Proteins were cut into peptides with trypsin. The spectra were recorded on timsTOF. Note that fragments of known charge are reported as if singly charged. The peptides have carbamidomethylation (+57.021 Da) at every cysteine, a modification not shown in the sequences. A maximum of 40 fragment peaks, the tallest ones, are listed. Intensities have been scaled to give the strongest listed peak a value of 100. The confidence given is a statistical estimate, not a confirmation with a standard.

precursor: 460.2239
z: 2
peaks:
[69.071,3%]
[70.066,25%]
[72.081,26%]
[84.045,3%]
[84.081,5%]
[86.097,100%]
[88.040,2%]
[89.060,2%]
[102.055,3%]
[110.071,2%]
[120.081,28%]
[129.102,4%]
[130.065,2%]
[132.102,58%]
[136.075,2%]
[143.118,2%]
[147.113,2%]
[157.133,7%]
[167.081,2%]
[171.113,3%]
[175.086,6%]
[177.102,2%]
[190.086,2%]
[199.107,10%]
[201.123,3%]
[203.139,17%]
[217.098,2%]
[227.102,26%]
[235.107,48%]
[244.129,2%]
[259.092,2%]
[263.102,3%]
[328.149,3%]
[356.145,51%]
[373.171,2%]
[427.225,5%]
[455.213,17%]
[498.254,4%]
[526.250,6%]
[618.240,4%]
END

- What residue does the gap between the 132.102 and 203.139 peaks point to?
  The match is alanine (A): gap 71.037, residue mass 71.037.

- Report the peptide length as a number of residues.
  8 amino acid residues.

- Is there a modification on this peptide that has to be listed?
  None to report.

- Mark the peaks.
  * 132.102 = y1 +I
* 203.139 = y2 +A
* 263.102 = b2 +DF
* 618.240 = b5 +PEE
* 88.040 = a1
* 235.107 = a2
* 143.118 = internal VA-CO
* 171.113 = internal VA
* 199.107 = internal PE-CO
* 227.102 = internal PE
* 259.092 = internal EE
* 356.145 = internal PEE
* 455.213 = internal PEEV
* 526.250 = internal PEEVA
* 70.066 = imm. P
* 72.081 = imm. V
* 84.045 = imm. E-H2O
* 86.097 = imm. L/I
* 102.055 = imm. E
* 120.081 = imm. F

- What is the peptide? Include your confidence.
  DFPEEVAI
Estimated confidence: strong, 90%
Runners-up: none found

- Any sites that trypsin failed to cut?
  No missed cleavages.

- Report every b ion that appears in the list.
  b2 and b5.

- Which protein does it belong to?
  Pro-glucagon (Gcg, P55095), residues 131 to 138.